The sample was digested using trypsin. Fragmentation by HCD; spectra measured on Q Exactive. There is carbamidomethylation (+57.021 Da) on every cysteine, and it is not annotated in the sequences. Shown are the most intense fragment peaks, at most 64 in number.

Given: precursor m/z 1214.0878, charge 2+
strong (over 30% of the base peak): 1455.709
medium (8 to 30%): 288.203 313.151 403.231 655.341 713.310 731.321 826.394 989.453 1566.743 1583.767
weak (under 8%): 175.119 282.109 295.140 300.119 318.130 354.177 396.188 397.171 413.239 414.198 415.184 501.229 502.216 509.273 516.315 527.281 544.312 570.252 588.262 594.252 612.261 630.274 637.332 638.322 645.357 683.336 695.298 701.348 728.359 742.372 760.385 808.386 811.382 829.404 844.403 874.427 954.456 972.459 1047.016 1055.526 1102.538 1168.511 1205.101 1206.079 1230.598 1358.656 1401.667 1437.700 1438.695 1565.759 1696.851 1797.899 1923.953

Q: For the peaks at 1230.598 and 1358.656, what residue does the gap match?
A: The gap comes to 128.058. The residue that fits is glutamine (Q), residue mass 128.059.

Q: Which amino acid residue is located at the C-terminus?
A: Arginine, R.

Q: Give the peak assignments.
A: y12 = 1455.709, internal PSQTLQ = 655.341, b7-H2O = 713.310, y2 = 288.203, internal PSQ = 313.151, b7 = 731.321, y13 = 1583.767, b8-H2O = 826.394, y13-NH3 = 1566.743, y8 = 989.453, y3 = 403.231, y9 = 1102.538, y14 = 1696.851, y7 = 874.427, internal PSQT = 414.198, internal PSQ-H2O = 295.140, y18++ = 1055.526, y15 = 1797.899, y1 = 175.119, y5 = 645.357, b3-H2O = 300.119, internal PSQTL = 527.281, y10 = 1230.598, b9-H2O = 954.456, y6-H2O = 742.372, b6-H2O = 612.261, y4 = 516.315, y18-NH3++ = 1047.016, b4-H2O = 397.171, y6 = 760.385, b6 = 630.274, y13-H2O = 1565.759, b8 = 844.403, b3 = 318.130, y12++ = 728.359, y12-H2O = 1437.700, internal QPQ = 354.177, b4 = 415.184, b9 = 972.459, b5 = 502.216, y11 = 1358.656

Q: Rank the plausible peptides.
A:
  (ac)-TSSPSQTLQPQQLDNDEIDLR (99%)

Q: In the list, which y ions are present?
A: y1, y2, y3, y4, y5, y6, y7, y8, y9, y10, y11, y12, y13, y14, y15 and y18.

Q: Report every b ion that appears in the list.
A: b3, b4, b5, b6, b7, b8 and b9.

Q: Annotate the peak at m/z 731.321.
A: The ion b7 gives the peak at m/z 731.321; it corresponds to the first 7 residues (TSSPSQT), charge 1+.

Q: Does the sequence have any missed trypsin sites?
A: None.